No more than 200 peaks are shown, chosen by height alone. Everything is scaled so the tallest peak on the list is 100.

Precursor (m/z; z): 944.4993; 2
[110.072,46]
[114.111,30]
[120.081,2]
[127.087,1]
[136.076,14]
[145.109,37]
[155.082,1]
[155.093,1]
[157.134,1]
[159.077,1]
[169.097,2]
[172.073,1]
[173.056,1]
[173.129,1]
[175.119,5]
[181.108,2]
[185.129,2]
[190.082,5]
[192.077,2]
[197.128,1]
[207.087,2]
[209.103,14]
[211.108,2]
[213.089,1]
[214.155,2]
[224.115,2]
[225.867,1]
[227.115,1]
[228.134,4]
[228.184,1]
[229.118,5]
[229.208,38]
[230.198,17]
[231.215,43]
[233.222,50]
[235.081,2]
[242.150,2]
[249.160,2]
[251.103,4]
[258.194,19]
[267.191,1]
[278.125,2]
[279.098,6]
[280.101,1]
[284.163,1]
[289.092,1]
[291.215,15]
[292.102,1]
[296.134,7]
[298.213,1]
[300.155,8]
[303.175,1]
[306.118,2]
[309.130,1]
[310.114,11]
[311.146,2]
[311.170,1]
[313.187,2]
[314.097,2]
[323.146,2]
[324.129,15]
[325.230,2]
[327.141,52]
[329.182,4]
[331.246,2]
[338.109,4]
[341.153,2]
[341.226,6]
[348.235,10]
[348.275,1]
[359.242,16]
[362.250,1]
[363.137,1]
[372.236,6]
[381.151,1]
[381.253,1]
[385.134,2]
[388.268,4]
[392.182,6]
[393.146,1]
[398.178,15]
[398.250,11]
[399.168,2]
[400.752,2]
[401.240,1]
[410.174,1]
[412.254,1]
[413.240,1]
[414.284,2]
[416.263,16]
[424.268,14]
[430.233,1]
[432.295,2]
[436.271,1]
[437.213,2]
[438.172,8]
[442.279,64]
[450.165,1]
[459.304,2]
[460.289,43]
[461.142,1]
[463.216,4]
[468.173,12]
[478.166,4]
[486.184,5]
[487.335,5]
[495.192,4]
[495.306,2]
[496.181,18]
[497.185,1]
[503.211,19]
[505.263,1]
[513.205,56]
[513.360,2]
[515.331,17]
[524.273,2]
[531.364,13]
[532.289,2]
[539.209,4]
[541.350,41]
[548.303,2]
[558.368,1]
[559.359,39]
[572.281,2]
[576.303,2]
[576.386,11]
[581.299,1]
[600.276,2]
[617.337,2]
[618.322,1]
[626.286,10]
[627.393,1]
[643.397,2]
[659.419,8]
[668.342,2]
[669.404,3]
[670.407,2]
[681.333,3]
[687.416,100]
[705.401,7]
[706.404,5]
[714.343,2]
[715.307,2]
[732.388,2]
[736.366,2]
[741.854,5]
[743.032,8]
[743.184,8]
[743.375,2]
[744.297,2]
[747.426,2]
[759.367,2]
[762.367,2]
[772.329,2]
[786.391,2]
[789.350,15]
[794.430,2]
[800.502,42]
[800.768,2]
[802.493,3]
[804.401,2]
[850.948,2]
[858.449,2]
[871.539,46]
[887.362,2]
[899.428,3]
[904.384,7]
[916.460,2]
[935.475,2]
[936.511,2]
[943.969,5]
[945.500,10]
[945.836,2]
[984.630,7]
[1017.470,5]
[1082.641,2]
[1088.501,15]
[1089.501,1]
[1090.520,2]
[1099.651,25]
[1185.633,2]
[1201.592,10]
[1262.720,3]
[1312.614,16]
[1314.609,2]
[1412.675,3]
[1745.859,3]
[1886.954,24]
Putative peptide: [+144.1021]-ITTVQLAIDYIN[+0.9840]AHNG [98%]
Modifications: an iTRAQ 4-plex tag on the N-terminus and deamidation on N12 | Molecular formula: C81[13C]3H134N21[15N]O27 | Explained intensity: 65% | Cleavages seen: 14 of 15 | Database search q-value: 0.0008 | Observed mass: 1886.984 Da | Residues the ladder does not order: N15-G16
Matched peaks:
687.416	b5+
442.279	b3-H2O+
513.205	y5+
327.141	y3+
110.072	imm H
871.539	b7+
460.289	b3+
800.502	b6+
541.350	b4-H2O+
559.359	b4+
145.109	cleaved tag
114.111	reporter ion
1099.651	b9+
258.194	b1+
496.181	y5-NH3+
230.198	a1+
1312.614	y12-NH3+
359.242	b2+
1088.501	y10+
789.350	y7+
324.129	internal N[+0.9840]AH
398.178	y4+
136.076	imm Y
209.103	internal AH
531.364	a4+
310.114	y3-NH3+
626.286	y6+
1201.592	y11+
438.172	internal N[+0.9840]AHN
659.419	a5+
300.155	internal AID
984.630	b8+
904.384	y8+
279.098	internal DY
392.182	internal IDY
341.226	b2-H2O+
1017.470	y9+
190.082	y2+
229.118	internal ID
329.182	internal TVQ
251.103	internal DY-CO
463.216	internal AIDY
228.134	internal VQ
669.404	b5-H2O+
1262.720	b10+
323.146	internal AHN
772.329	y7-NH3+
432.295	a3+
313.187	internal QLA
242.150	internal QL
887.362	y8-NH3+
181.108	internal AH-CO
185.129	internal LA
437.213	internal IN[+0.9840]AH
670.407	b5-H2O+ isotope
214.155	internal QL-CO
331.246	a2+
430.233	internal TTVQ
309.130	y3-H2O+
173.056	y2-NH3+
381.151	y4-NH3+
412.254	internal VQLA
413.240	internal LAID
157.134	internal LA-CO
311.170	internal TVQ-H2O
505.263	internal IDYI
1089.501	y10+ isotope
298.213	internal LAI
172.073	y2-H2O+
497.185	y5-NH3+ isotope
280.101	internal DY isotope

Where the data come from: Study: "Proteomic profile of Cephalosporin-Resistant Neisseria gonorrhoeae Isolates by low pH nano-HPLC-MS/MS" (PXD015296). Organism(s): Neisseria gonorrhoeae. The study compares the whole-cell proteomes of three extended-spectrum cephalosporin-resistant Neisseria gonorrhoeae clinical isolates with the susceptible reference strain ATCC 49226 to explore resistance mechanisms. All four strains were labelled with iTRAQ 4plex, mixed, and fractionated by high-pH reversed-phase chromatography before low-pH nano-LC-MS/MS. Sample conditions: material: cells; medium: GC agar; time: 20 h growth; extract: whole-cell lysate, tryptic peptides; itraq channels: reference strain ATCC 49226 (114) and three cephalosporin-resistant clinical isolates (115, 116, 117). Proteins were cut into peptides with trypsin. Acquisition was done on Q Exactive.